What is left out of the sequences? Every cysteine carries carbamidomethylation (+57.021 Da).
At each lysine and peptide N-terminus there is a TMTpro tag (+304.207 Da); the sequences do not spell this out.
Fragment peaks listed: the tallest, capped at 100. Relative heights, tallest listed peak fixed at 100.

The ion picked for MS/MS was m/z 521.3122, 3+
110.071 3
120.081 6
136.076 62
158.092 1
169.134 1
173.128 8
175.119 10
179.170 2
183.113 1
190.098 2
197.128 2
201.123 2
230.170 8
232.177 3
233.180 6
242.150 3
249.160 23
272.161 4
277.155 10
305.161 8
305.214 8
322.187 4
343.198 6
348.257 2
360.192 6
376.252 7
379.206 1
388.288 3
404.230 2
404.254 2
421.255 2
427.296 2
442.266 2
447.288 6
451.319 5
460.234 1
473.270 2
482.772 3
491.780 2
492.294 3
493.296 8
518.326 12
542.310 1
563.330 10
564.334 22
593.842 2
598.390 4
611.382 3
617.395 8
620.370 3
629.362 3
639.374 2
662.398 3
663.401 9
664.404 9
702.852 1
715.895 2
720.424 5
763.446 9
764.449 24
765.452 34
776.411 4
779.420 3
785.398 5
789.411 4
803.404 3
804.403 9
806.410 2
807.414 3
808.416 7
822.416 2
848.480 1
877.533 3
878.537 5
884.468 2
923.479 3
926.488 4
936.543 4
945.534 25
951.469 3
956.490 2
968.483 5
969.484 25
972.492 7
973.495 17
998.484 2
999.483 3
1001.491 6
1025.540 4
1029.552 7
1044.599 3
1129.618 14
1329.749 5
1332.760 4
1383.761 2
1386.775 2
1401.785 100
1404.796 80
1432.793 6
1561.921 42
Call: AAAVPVEFK and a sodium ion in place of a proton (+21.982 Da), position not fixed by the fragments
Probability: 40%
Alternatives: nothing close
Fragment ions:
immonium F 120.08
intact tag 305.21
a1 348.26
b1 376.25
b2 447.29
y1 451.32
y5++ 473.27
b3 518.33
y8++ 593.84
y2 598.39
b4 617.40
y4 848.48
y5 945.53
y6 1044.60
prec 1561.92

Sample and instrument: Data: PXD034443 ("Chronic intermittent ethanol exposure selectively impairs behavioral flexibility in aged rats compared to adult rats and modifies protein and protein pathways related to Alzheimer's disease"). Sample source (organism): Rattus norvegicus. The sample: material: hippocampus; time: aged (70 weeks old at start); tmt mix: ethanol gavage and water gavage rats; fraction: 7. Cleaved with trypsin. The instrument used was Q Exactive HF.